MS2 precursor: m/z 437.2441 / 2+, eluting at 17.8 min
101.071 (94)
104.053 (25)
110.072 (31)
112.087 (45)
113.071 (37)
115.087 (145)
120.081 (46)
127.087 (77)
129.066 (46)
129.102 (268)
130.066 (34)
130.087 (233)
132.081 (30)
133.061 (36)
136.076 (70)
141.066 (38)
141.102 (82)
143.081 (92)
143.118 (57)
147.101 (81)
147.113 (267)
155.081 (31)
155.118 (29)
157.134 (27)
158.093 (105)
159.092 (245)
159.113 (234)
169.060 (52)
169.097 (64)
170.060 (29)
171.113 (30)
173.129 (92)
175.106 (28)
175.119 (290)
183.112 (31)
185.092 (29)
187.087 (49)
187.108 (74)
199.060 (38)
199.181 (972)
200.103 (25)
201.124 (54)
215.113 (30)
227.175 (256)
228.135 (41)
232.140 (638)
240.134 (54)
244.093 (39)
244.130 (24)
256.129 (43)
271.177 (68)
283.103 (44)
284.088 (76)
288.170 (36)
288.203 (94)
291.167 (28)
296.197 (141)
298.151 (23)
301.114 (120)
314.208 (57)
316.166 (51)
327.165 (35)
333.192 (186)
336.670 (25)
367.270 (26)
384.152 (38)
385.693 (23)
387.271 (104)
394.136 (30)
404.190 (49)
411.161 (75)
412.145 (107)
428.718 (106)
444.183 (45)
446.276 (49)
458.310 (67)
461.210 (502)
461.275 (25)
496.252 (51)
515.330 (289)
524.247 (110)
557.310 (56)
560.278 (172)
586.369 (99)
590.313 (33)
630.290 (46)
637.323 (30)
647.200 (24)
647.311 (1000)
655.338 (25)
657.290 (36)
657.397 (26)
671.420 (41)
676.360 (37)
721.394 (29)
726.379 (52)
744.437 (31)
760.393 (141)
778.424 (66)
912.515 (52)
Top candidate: LLSVGGDGR
P(correct): 0.99
Other candidates: none close
Modified residues: none
Monoisotopic mass: 872.4716 Da
Error: +2.4 ppm
Matched intensity: 50%
Precursor neutral mass: 872.474 Da
Residues the ladder does not order: G6-D7
Annotation: 175.12 = y_1 +R, 232.14 = y_2 +G, 404.19 = y_4 +GD, 461.21 = y_5 +G, 560.28 = y_6 +V, 647.31 = y_7 +S, 760.39 = y_8 +L, 227.18 = b_2 +LL, 314.21 = b_3 +S, 158.09 = y_1-17, 215.11 = y_2-17, 444.18 = y_5-17, 630.29 = y_7-17, 296.20 = b_3-18, 199.18 = a_2, 159.11 = int SV-28, 169.10 = int SV-18, 173.13 = int LS-28, 183.11 = int LS-18, 187.11 = int SV, 201.12 = int LS, 244.13 = int SVG, 112.09 = imm. R-17
Another precursor seems to contribute: AAEKPASAAGAVLR (3+, m/z 437.92): 143.08 = b_2, 288.20 = y_2, 387.27 = y_3, 458.31 = y_4, 515.33 = y_5, 586.37 = y_6, 655.34 = b_7, 726.38 = b_8, 744.44 = y_8

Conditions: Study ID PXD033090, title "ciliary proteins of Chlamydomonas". Species sampled: Chlamydomonas reinhardtii. Sample details: strain: 21gr (CC-1690, mt+); genotype: wild type; material: cilia. Proteolysis was carried out with trypsin. Fragmentation was carried out by HCD, with Q Exactive HF as the instrument.